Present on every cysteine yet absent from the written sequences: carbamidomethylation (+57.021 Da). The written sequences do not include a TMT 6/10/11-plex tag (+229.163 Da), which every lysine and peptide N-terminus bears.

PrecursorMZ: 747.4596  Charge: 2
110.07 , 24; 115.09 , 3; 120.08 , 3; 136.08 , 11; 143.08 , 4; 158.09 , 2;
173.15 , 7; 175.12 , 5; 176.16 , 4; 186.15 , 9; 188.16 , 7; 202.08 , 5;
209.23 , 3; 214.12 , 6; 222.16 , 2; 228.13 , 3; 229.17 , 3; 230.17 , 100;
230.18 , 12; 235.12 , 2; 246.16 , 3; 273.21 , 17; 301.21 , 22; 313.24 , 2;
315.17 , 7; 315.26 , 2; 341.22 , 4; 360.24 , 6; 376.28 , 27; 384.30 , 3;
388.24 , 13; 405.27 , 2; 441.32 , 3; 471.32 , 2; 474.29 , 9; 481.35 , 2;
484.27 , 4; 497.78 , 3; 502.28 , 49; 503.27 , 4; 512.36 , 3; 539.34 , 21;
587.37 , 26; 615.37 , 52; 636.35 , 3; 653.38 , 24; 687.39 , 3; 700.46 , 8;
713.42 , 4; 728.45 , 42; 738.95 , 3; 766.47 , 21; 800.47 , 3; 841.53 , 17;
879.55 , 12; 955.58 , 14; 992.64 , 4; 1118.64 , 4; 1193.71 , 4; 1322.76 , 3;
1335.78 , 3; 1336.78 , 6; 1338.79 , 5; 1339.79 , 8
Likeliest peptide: ASNLLLNYK, probability 99%
Monoisotopic mass: 1492.9019 Da | Share of listed intensity explained: 77% | Residues whose order the peaks leave open: none
Fragment annotation: 376.28 -> y1, 539.34 -> y2, 653.38 -> y3, 766.47 -> y4, 879.55 -> y5, 992.64 -> y6, 1193.71 -> y8, 301.21 -> b1, 388.24 -> b2, 502.28 -> b3, 615.37 -> b4, 728.45 -> b5, 841.53 -> b6, 955.58 -> b7, 1118.64 -> b8, 636.35 -> y3-NH3, 484.27 -> b3-H2O, 273.21 -> a1, 360.24 -> a2, 474.29 -> a3, 587.37 -> a4, 700.46 -> a5, 738.95 -> prec-NH3^2, 202.08 -> SN internal, 228.13 -> NL internal, 315.17 -> SNL internal, 341.22 -> NLL internal, 136.08 -> immonium Y, 230.17 -> cleaved tag

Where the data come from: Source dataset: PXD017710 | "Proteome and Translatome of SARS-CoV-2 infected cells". The sample originates from Homo sapiens. Recorded for this sample: run type: fraction series; material: cells; fraction: 7. Cleaved with trypsin. Run on Q Exactive HF, fragmented with HCD.